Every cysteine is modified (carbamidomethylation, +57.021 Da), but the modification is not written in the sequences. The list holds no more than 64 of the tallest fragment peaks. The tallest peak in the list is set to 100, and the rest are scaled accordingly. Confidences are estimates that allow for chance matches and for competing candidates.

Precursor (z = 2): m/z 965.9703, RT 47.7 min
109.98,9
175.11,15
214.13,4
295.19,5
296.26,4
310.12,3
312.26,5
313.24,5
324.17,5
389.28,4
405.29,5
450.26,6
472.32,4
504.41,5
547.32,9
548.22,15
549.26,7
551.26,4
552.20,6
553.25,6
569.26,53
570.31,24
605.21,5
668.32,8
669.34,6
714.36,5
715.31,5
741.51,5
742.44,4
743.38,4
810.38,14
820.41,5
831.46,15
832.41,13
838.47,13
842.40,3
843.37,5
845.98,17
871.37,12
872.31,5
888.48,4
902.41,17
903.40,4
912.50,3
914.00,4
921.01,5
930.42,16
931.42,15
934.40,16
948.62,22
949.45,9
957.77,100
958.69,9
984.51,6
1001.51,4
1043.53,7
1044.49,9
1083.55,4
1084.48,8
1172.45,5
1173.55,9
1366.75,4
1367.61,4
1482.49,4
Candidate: QLAHDGHEIVYVPCHR
Posterior probability: 99%
PTMs: only the fixed ones; Elemental formula: C84H127N27O24S; Calculated mass: 1929.9268 Da; Precursor error: -0.4 ppm; Matched intensity: 60%; Backbone bonds with an ion: 13 of 15; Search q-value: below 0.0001; Measured neutral mass: 1929.926 Da
Peaks accounted for: imm(H) = 109.98 | y1 = 175.11 | a2 = 214.13 | y2 = 312.26 | b3 = 313.24 | b4 = 450.26 | y3 = 472.32 | b5-H2O = 547.32 | b5-NH3 = 548.22 | b5-NH3 isotope = 549.26 | y4-H2O = 551.26 | y4-NH3 = 552.20 | y4 = 569.26 | y4 isotope = 570.31 | b6-NH3 = 605.21 | y5 = 668.32 | y6 = 831.46 | b8-NH3 = 871.37 | b8-NH3 isotope = 872.31 | b8 = 888.48 | y15++ = 902.41 | y7-H2O = 912.50 | y7 = 930.42 | precursor-NH3++ = 957.77 | b9-NH3 = 984.51 | b9 = 1001.51 | y8 = 1043.53 | b10-NH3 = 1083.55 | y9 = 1172.45 | y11 = 1366.75

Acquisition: Species: Salmonella phage SPN3US. Recorded for this sample: material: cells; medium: M9CA medium with glucose. The protein sample was treated with trypsin for digestion. Instrument: Orbitrap Fusion Lumos. Low-resolution MS/MS; allow 0.5 m/z on fragment masses.